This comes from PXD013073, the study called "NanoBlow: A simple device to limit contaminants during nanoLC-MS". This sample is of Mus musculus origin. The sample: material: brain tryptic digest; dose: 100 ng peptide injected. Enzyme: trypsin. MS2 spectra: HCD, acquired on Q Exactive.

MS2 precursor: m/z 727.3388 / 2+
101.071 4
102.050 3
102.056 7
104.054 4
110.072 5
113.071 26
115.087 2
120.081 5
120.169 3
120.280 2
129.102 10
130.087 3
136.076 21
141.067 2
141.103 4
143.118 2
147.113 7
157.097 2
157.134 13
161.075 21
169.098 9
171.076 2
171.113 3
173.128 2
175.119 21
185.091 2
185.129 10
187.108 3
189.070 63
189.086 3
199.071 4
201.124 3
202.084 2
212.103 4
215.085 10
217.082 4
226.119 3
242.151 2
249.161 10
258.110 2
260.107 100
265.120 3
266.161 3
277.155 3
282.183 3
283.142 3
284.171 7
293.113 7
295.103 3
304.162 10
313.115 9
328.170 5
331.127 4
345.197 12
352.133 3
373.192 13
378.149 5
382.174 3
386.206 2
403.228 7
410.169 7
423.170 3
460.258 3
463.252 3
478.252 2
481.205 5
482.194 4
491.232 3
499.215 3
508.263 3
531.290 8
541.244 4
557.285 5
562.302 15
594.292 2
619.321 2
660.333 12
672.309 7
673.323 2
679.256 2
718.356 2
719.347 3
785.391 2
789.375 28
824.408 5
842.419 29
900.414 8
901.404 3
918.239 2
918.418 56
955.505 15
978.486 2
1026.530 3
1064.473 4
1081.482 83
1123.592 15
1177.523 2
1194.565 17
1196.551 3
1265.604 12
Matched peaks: 175.119 y1 +R, 304.162 y2 +E, 403.228 y3 +V, 531.290 y4 +Q, 660.333 y5 +E, 789.375 y6 +E, 918.418 y7 +E, 1081.482 y8 +Y, 541.244 y8^2+, 1194.565 y9 +L, 1265.604 y10 +A, 189.070 b2 +GM, 260.107 b3 +A, 373.192 b4 +L, 386.206 y3-NH3, 900.414 y7-H2O, 161.075 a2, 345.197 a4, 157.134 AL-CO internal, 185.129 AL internal, 249.161 LY-CO internal, 258.110 EQ internal, 265.120 YE-CO internal, 277.155 LY internal, 293.113 YE internal, 101.071 imm(Q), 102.056 imm(E), 104.054 imm(M), 136.076 imm(Y)
Proposed peptides:
1. GMALYEEEQVER (99%)
Modified residues: none | Formula: C61H96N16O23S | Calculated monoisotopic mass: 1452.6555 Da | Explained intensity: 62% | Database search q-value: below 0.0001 | Protein: Rabphilin-3A (Rph3a, P47708)
Another precursor seems to contribute: ESNPALGIDC(cam)LHK (2+, m/z 727.37): 147.113 y1, 217.082 b2, 284.171 y2, 331.127 b3, 499.215 b5, 557.285 y4, 842.419 y7, 955.505 y8, 1123.592 y10